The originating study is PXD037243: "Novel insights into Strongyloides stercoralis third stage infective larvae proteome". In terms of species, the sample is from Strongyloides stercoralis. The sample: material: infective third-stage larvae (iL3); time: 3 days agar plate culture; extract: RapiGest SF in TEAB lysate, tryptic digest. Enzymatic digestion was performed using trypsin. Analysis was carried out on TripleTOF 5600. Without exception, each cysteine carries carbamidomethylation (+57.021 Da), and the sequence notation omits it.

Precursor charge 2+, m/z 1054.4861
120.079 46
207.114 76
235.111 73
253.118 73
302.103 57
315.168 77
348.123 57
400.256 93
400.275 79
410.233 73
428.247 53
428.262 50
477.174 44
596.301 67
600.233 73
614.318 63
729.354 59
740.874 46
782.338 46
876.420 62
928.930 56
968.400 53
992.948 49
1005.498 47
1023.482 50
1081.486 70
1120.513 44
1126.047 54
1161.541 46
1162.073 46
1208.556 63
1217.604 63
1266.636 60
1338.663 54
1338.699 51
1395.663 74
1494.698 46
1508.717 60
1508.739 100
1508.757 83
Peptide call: LGSGIGEDFFDKEIMESFS 99%
Chemical formula: C94H138N20O33S | Error: +5.7 ppm | Intensity explained: 47% | Bonds covered: 9 of 18 | Taxon: Strongyloides stercoralis | Measured neutral mass: 2106.958 Da
Peak assignments: 120.079 -> imm(F), 235.111 -> y2-H2O, 253.118 -> y2, 315.168 -> b4, 348.123 -> internal MES, 400.256 -> a5, 410.233 -> b5-H2O, 428.247 -> b5, 596.301 -> b7-H2O, 600.233 -> y5, 614.318 -> b7, 729.354 -> b8, 876.420 -> b9, 992.948 -> b18-H2O++, 1023.482 -> b10, 1120.513 -> b11-H2O, 1395.663 -> b13, 1508.717 -> b14